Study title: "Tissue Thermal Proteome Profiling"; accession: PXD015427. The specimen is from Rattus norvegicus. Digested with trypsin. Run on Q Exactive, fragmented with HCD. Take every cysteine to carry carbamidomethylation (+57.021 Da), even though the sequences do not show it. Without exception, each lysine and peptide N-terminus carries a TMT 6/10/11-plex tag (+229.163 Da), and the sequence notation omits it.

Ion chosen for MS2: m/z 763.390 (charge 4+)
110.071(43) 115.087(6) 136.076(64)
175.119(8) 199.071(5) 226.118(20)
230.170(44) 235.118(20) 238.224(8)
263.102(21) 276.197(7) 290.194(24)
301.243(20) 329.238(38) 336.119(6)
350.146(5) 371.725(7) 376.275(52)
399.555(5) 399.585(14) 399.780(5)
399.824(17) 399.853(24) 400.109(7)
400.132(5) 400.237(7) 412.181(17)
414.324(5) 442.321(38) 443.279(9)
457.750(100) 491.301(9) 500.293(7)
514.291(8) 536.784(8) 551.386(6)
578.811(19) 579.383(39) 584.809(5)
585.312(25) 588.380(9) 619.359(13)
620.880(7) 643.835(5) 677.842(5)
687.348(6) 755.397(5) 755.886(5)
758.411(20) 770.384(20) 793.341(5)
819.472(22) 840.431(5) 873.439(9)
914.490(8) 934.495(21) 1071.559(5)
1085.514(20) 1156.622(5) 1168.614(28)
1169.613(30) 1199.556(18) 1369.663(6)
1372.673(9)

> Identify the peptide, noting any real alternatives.
VLHYGDLEESPQGEVPHDSLQDK, almost certain

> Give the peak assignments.
- 110.071: immonium H
- 136.076: immonium Y
- 226.118: internal-PQ
- 230.170: whole tag
- 235.118: internal-PH
- 290.194: b3++
- 301.243: a1
- 329.238: b1
- 336.119: internal-YGD
- 350.146: internal-PHD
- 371.725: b4++
- 376.275: y1
- 400.237: b5++
- 412.181: internal-PQGE
- 414.324: a2
- 442.321: b2
- 457.750: b6++
- 491.301: y2
- 514.291: b7++
- 551.386: a3
- 578.811: b8++
- 579.383: b3
- 584.809: y8++
- 619.359: y3
- 677.842: b10-H2O++
- 819.472: y5
- 914.490: b6
- 934.495: y6
- 1071.559: y7
- 1156.622: b8
- 1168.614: y8
- 1169.613: y8 isotope

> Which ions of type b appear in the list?
b1, b2, b3, b4, b5, b6, b7 and b8.

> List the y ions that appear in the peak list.
y1, y2, y3, y5, y6, y7 and y8.

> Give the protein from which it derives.
Engulfment and cell motility 1 (Elmo1, G8CYZ7), residues 600 to 622.